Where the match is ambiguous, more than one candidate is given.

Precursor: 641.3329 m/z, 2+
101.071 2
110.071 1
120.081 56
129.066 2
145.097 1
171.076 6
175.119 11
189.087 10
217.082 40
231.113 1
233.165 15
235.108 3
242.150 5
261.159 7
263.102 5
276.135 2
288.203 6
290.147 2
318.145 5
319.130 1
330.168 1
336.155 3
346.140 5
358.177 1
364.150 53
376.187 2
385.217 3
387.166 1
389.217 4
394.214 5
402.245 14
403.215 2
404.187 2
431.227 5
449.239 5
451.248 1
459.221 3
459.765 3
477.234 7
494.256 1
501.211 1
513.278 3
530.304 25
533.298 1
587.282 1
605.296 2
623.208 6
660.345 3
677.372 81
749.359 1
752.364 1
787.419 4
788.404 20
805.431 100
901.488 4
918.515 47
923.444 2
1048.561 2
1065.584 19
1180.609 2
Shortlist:
  TDFLQFQNLR	99%
Mass error: -0.1 ppm
Intensity explained: 92%
Bonds covered: 9 of 9
Precursor neutral mass: 1280.651 Da
Peak identities: 175.12 = y1 | 288.20 = y2 | 402.25 = y3 | 530.30 = y4 | 677.37 = y5 | 805.43 = y6 | 918.52 = y7 | 459.77 = y7^2 | 1065.58 = y8 | 533.30 = y8^2 | 1180.61 = y9 | 217.08 = b2 | 364.15 = b3 | 477.23 = b4 | 605.30 = b5 | 752.36 = b6 | 385.22 = y3-17 | 513.28 = y4-17 | 660.35 = y5-17 | 788.40 = y6-17 | 901.49 = y7-17 | 451.25 = y7-17^2 | 1048.56 = y8-17 | 346.14 = b3-18 | 459.22 = b4-18 | 587.28 = b5-18 | 189.09 = a2 | 336.16 = a3 | 449.24 = a4 | 233.17 = FL-28 internal | 235.11 = DF-28 internal | 242.15 = LQ internal | 261.16 = FL internal | 263.10 = DF internal | 276.14 = QF internal | 376.19 = DFL internal | 389.22 = FLQ internal | 101.07 = imm(Q) | 120.08 = imm(F)

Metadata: Recorded for this sample: run type: standard. MS2 fragmentation method: HCD. Material: synthetic peptides.